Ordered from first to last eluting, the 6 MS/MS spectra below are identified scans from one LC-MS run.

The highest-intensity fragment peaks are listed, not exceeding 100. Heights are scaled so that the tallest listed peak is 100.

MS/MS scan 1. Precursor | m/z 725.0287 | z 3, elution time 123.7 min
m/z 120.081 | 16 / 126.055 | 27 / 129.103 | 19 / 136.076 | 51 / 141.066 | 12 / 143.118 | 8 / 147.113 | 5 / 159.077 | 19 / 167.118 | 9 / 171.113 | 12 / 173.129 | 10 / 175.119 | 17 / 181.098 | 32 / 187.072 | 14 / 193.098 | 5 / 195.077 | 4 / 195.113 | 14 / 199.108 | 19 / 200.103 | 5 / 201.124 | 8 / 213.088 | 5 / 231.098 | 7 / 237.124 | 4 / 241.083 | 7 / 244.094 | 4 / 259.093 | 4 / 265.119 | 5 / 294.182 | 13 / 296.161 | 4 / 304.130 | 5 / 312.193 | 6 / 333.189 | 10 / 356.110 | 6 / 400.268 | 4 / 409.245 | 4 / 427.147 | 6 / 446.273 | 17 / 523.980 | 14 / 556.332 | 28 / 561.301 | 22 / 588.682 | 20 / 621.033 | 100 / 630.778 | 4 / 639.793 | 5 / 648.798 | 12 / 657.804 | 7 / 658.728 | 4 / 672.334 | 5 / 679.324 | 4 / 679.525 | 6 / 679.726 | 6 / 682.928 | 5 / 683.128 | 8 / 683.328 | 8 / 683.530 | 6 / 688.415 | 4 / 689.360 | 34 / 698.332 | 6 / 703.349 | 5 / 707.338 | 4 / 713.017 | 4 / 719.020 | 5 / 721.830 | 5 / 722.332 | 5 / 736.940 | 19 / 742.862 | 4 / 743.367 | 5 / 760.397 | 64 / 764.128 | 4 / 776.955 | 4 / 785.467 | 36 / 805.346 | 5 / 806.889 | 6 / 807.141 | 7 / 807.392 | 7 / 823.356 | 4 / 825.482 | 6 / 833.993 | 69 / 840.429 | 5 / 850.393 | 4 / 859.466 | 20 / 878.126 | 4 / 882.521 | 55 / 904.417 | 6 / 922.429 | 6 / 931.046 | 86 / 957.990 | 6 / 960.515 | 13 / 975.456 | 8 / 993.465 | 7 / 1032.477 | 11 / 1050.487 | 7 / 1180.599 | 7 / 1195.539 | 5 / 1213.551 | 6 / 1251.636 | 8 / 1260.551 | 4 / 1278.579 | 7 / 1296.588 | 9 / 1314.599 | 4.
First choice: EEDALQHVAGYTVAQDISAR (0.99)
Annotation: 136.08 is imm. Y; 175.12 is y1; 231.10 is a2; 241.08 is b2-H2O; 259.09 is b2; 333.19 is y3; 356.11 is b3-H2O; 427.15 is b4-H2O; 446.27 is y4; 561.30 is y5; 648.80 is b12-H2O(2+); 657.80 is b12(2+); 672.33 is y6-NH3; 689.36 is y6; 698.33 is b13-H2O(2+); 707.34 is b13(2+); 719.02 is precursor-H2O(3+); 742.86 is b14(2+); 743.37 is y7-NH3; 760.40 is y7; 805.35 is b7-H2O; 806.89 is b15(2+); 807.39 is b15(2+) 13C; 823.36 is b7; 859.47 is y8; 904.42 is b8-H2O; 922.43 is b8; 957.99 is y18(2+); 960.52 is y9; 975.46 is b9-H2O; 993.47 is b9; 1032.48 is b10-H2O; 1050.49 is b10; 1180.60 is y11; 1195.54 is b11-H2O; 1213.55 is b11; 1251.64 is y12; 1296.59 is b12-H2O; 1314.60 is b12

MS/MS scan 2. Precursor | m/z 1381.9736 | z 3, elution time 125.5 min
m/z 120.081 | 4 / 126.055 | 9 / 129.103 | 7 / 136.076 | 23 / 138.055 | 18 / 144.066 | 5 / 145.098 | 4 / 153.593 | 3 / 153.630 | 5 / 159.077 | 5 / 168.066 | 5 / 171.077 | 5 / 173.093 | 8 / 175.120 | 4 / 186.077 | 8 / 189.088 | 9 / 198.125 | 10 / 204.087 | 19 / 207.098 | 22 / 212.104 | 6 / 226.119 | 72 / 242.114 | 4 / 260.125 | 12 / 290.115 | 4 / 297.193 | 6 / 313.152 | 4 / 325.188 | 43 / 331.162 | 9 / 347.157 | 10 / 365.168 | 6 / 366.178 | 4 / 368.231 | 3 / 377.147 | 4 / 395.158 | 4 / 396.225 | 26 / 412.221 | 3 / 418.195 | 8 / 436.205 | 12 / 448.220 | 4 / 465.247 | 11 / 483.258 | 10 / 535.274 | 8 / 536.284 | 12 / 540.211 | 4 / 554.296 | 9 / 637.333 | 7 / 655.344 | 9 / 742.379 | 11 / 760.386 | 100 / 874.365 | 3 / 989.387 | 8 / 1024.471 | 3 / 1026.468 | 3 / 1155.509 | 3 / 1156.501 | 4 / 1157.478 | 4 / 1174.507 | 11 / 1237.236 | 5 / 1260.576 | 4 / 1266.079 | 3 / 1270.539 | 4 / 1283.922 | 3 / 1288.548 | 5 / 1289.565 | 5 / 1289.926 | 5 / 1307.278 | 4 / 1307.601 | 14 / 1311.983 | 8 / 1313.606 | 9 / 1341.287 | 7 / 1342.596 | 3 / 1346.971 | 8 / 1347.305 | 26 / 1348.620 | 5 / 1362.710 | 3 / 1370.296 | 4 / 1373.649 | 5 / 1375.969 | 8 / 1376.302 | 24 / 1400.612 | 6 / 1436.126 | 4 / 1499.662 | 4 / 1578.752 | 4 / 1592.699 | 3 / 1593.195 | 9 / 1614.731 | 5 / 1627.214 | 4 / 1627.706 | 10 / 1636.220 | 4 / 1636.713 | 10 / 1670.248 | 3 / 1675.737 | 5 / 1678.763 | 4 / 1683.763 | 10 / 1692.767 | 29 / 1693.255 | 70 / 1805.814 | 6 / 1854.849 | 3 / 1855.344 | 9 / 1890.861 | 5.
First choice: GSYSYTNTDGKPETITYFADETGYHAQGESIPQVASATS (0.90)
Annotation: 120.08 is imm. F; 136.08 is imm. Y; 189.09 is y2-H2O; 207.10 is y2; 260.13 is y3-H2O; 290.12 is b3-H2O; 325.19 is int(PQV); 331.16 is int(ASAT); 347.16 is y4-H2O; 365.17 is y4; 377.15 is b4-H2O; 395.16 is b4; 396.23 is int(PQVA); 412.22 is int(GKPE); 418.20 is y5-H2O; 436.21 is y5; 483.26 is int(PQVAS); 535.27 is y6; 540.21 is b5-H2O; 554.30 is int(PQVASA); 742.38 is y8-H2O; 760.39 is y8; 874.37 is b8; 989.39 is b9; 1024.47 is y20(2+); 1156.50 is b11-H2O; 1157.48 is b11-NH3; 1174.51 is b11; 1313.61 is y25-NH3(2+); 1375.97 is precursor-H2O(3+); 1376.30 is precursor-NH3(3+); 1400.61 is b13; 1499.66 is b27(2+); 1592.70 is b29(2+); 1593.20 is b29(2+) 13C; 1614.73 is b15; 1627.21 is b30-H2O(2+); 1627.71 is b30-NH3(2+); 1636.22 is b30(2+); 1636.71 is b30(2+) 13C; 1683.76 is b31-H2O(2+); 1692.77 is b31(2+); 1693.26 is b31(2+) 13C; 1854.85 is b34(2+); 1855.34 is b34(2+) 13C

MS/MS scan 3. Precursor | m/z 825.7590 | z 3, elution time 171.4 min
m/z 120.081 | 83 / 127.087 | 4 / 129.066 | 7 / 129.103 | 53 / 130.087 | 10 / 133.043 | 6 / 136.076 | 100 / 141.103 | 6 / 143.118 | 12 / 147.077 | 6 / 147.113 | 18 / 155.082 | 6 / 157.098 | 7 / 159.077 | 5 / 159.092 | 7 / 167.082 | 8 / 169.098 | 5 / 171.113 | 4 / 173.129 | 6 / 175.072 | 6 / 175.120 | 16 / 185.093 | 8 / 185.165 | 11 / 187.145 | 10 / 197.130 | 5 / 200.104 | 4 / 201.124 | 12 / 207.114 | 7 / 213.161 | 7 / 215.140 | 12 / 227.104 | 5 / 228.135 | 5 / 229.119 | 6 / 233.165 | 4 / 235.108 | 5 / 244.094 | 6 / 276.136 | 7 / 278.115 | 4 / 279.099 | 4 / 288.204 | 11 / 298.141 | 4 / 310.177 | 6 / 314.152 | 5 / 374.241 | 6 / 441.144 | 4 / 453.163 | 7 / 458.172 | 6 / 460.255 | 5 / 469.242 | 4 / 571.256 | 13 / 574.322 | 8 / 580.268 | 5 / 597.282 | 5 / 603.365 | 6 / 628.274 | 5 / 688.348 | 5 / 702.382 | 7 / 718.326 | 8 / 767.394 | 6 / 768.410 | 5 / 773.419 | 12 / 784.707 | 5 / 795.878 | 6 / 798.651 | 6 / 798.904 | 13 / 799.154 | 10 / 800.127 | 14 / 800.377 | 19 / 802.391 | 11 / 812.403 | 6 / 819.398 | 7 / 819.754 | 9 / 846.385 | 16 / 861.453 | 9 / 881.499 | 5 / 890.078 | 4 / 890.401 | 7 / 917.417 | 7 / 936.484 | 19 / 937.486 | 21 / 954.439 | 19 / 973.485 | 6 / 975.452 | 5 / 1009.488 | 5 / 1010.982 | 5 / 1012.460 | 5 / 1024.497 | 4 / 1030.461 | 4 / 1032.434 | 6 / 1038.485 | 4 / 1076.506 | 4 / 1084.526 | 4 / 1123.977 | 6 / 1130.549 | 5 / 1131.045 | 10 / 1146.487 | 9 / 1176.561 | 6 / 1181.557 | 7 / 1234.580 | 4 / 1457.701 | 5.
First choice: IVENVNVIIATYNDDGGPMGEVR (0.99)
Annotation: 136.08 is imm. Y; 175.12 is y1; 185.17 is a2; 213.16 is b2; 460.26 is y4; 688.35 is y6; 802.39 is y8; 819.75 is precursor-H2O(3+); 881.50 is b8; 917.42 is y9; 1032.43 is y10; 1146.49 is y11; 1181.56 is y22(2+)

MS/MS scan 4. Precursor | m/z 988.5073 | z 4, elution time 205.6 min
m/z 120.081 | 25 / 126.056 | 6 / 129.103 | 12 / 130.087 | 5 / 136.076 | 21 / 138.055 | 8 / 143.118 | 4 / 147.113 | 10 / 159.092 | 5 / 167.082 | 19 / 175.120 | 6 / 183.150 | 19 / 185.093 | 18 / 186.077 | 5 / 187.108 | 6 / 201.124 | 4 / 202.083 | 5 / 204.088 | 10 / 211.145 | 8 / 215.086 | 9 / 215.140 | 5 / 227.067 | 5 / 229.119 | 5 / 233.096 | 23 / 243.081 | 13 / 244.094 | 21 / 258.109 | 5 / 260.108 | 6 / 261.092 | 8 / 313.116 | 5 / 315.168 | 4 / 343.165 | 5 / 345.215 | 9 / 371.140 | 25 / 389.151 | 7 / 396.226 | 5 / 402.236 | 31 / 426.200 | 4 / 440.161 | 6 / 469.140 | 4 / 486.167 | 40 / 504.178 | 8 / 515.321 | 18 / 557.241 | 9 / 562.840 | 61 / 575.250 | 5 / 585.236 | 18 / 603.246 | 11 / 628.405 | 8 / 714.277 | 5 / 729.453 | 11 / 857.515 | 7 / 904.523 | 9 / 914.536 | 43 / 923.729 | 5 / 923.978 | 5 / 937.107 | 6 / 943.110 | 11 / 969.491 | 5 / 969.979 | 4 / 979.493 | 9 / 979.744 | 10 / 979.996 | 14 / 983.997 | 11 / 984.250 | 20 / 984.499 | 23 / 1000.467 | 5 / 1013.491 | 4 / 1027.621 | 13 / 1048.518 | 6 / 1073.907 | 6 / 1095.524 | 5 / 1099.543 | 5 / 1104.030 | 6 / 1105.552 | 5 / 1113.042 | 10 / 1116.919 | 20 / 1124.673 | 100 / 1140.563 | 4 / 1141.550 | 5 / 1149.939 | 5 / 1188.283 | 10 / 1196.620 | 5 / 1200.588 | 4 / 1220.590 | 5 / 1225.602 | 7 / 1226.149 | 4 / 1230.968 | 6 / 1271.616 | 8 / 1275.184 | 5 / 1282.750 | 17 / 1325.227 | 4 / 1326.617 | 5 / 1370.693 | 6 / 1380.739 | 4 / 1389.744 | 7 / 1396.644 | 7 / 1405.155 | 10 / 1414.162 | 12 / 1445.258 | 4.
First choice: EMQDVESNLQEVVFDHLHATAFQGTPLGQTILGPTK (0.90)
Annotation: 120.08 is imm. F; 129.10 is y1-H2O; 130.09 is y1-NH3; 147.11 is y1; 183.15 is int(PL-CO); 201.12 is int(VE-CO); 202.08 is int(SN); 211.15 is int(PL); 215.14 is int(TI); 229.12 is int(VE); 233.10 is a2; 243.08 is b2-H2O; 244.09 is int(QD); 258.11 is int(QE); 260.11 is int(MQ); 261.09 is b2; 315.17 is int(SNL); 343.17 is int(QDV); 345.22 is y3; 371.14 is b3-H2O; 389.15 is b3; 396.23 is int(PLGQ); 402.24 is y4; 486.17 is b4-H2O; 504.18 is b4; 515.32 is y5; 562.84 is y11(2+); 575.25 is a5; 585.24 is b5-H2O; 603.25 is b5; 628.41 is y6; 714.28 is b6-H2O; 729.45 is y7; 857.52 is y8; 914.54 is y9; 943.11 is b25(3+); 984.00 is precursor-H2O(4+); 984.25 is precursor-NH3(4+); 984.50 is precursor-NH3(4+) 13C; 1027.62 is y10; 1073.91 is y30(3+); 1116.92 is y31(3+); 1124.67 is y11; 1149.94 is y32(3+); 1188.28 is y33(3+); 1230.97 is y34(3+); 1275.18 is y24(2+); 1282.75 is y13; 1326.62 is b23-NH3(2+); 1380.74 is y26-NH3(2+); 1405.16 is b25-H2O(2+); 1414.16 is b25(2+)

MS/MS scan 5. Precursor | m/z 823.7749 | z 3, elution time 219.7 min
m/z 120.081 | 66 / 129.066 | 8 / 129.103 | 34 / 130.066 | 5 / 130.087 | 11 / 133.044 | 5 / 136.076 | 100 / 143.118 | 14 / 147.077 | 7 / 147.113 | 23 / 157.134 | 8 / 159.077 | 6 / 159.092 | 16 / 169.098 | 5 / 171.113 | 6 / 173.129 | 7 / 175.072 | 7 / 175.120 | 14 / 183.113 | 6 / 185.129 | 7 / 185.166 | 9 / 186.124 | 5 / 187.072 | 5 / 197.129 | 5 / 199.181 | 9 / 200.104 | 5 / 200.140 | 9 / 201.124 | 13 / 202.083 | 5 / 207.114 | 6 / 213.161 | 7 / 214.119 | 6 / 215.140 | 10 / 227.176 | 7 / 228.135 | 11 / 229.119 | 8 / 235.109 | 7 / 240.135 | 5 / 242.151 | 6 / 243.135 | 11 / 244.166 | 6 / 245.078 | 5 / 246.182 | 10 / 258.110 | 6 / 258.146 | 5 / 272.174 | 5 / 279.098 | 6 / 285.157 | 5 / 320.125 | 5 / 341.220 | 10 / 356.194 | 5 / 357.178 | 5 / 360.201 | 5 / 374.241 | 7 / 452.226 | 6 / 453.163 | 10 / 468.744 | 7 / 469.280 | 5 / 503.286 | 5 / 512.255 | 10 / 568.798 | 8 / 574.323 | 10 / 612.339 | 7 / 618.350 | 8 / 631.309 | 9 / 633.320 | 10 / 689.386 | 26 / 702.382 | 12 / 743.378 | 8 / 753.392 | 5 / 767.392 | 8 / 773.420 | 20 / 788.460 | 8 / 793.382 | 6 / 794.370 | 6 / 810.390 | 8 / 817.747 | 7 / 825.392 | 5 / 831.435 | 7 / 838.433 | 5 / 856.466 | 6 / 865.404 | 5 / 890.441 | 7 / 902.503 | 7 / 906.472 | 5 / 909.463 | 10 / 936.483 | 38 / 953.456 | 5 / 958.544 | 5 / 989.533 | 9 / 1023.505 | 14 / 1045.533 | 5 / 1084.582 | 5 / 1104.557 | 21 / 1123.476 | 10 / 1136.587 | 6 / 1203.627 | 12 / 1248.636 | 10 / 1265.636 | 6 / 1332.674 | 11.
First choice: ALESTIEAISQEIEVLMSPSPPK (0.90)
Annotation: 129.10 is y1-H2O; 130.09 is y1-NH3; 147.11 is y1; 157.13 is a2; 171.11 is y3(2+); 185.13 is b2; 244.17 is y2; 341.22 is y3; 612.34 is y6; 743.38 is y7; 856.47 is y8; 1084.58 is y10

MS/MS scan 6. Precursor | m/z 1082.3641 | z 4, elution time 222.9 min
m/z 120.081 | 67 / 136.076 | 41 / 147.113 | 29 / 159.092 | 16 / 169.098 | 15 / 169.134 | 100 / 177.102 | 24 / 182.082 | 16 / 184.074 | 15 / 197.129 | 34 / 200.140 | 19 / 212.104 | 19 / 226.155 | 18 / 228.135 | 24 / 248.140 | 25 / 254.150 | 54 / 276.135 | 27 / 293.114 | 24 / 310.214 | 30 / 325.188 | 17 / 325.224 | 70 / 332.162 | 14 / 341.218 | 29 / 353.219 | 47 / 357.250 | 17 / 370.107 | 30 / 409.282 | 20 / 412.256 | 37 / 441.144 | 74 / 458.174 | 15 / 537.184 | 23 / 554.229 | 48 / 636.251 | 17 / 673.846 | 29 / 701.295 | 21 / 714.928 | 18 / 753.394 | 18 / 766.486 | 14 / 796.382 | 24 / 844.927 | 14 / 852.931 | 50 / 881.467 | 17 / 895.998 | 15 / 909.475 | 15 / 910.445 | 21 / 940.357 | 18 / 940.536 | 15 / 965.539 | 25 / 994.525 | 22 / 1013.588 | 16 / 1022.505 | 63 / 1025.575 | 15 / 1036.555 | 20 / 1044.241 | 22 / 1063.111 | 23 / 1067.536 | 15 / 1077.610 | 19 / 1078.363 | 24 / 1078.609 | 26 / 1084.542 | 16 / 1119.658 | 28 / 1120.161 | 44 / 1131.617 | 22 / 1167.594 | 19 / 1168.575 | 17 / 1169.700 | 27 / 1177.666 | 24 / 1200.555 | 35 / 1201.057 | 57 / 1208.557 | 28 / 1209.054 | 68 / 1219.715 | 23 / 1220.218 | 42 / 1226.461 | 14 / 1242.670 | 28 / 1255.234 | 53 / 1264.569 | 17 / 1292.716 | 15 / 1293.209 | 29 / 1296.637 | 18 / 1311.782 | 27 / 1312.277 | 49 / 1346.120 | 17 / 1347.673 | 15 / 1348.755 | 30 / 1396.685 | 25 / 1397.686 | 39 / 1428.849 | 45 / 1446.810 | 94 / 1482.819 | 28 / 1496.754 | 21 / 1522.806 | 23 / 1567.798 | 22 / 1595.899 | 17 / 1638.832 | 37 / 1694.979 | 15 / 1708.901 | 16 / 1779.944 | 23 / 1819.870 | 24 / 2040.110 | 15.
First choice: EAFYRQNLPNLMNLLATVLVFAIVIYFQGFRVDLPIK (0.90)
Annotation: 120.08 is imm. F; 136.08 is imm. Y; 147.11 is y1; 325.19 is int(NLP); 341.22 is int(NLL); 357.25 is y3; 412.26 is y7-NH3(2+); 673.85 is b11(2+); 796.38 is b13(2+); 852.93 is b14(2+); 909.48 is b15(2+); 1013.59 is y17(2+); 1022.51 is b8; 1063.11 is y18(2+); 1119.66 is y19(2+); 1120.16 is y19(2+) 13C; 1219.72 is y21(2+); 1220.22 is y21(2+) 13C; 1255.23 is y22(2+); 1311.78 is y23(2+); 1312.28 is y23(2+) 13C; 1482.82 is y12; 1595.90 is y13; 1694.98 is y14

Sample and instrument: The sample is from Bombyx mori. The study characterises the N-glycome and N-glycoproteome of the silkworm Bombyx mori larvae and pupae, including virus-susceptible and virus-resistant strains, and finds glucuronylated and phosphorylcholine-modified glycans. The deposited run is a HILIC-enriched tryptic glycopeptide sample used to identify which proteins carry these glycans. Conditions of this sample: extract: HILIC glycopeptide enrichment, trypsin in-solution digest. The peptides result from digestion with trypsin. Peptides were fragmented with HCD and the spectra were recorded on Q Exactive HF.